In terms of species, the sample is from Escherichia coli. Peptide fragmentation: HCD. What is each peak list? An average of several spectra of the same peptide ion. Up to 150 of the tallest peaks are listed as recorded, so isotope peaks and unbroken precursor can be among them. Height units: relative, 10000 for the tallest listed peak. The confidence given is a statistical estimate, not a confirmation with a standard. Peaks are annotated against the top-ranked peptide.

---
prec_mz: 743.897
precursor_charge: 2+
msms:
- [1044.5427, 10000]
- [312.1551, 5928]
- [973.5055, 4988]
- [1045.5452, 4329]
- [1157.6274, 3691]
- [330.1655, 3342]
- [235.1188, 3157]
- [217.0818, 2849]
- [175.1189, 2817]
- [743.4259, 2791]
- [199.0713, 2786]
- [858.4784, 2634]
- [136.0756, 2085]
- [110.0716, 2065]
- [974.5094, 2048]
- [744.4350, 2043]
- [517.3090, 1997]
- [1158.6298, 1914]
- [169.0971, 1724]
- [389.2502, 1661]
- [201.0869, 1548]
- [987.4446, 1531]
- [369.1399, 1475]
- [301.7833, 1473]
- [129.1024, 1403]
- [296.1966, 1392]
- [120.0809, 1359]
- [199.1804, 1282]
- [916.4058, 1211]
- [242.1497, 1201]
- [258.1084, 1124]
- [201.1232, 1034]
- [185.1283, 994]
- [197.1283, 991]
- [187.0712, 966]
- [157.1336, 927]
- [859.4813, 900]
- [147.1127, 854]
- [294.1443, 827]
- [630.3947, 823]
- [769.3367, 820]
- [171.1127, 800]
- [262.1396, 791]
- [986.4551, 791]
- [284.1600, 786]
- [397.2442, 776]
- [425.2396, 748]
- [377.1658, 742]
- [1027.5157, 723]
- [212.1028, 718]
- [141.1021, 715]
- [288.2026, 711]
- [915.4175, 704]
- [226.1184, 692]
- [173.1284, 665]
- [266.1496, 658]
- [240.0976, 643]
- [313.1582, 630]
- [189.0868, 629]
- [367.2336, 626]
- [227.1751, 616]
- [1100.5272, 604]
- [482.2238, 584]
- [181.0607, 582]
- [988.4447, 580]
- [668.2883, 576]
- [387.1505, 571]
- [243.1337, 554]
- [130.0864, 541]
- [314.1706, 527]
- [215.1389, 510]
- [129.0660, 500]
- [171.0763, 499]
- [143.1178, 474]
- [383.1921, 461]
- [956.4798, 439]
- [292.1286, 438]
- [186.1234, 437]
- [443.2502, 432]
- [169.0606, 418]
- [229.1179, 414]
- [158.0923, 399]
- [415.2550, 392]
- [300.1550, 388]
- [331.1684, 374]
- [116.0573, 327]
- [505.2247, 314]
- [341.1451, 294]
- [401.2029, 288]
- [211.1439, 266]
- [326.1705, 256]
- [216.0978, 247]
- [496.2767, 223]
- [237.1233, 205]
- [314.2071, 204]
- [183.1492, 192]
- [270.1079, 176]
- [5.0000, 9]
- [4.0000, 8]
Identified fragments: [(175.1189, "y1"), (288.2026, "y2"), (389.2502, "y3"), (517.3090, "y4"), (630.3947, "y5"), (858.4784, "y7"), (973.5055, "y8"), (1044.5427, "y9"), (1157.6274, "y10"), (217.0818, "b2"), (330.1655, "b3"), (443.2502, "b4"), (158.0923, "y1-NH3"), (956.4798, "y8-NH3"), (1027.5157, "y9-NH3"), (199.0713, "b2-H2O"), (312.1551, "b3-H2O"), (425.2396, "b4-H2O"), (496.2767, "b5-H2O"), (189.0868, "a2"), (415.2550, "a4"), (157.1336, "int(IA-CO)"), (173.1284, "int(SI-CO)"), (185.1283, "int(IA)"), (187.0712, "int(AD)"), (197.1283, "int(TL-H2O)"), (199.1804, "int(II-CO)"), (201.1232, "int(SI)"), (215.1389, "int(TL)"), (227.1751, "int(II)"), (242.1497, "int(IQ)"), (296.1966, "int(SII-H2O)"), (300.1550, "int(IAD)"), (314.2071, "int(SII)"), (313.1582, "b3-H2O+i"), (331.1684, "b3+i"), (859.4813, "y7+i"), (974.5094, "y8+i"), (1045.5452, "y9+i"), (1158.6298, "y10+i")]
Sequence: ESIIADNNIQTLR
Reliability: 0.99
Other possibilities: n/a
Bond coverage: 10 of 12
Taxon: Escherichia coli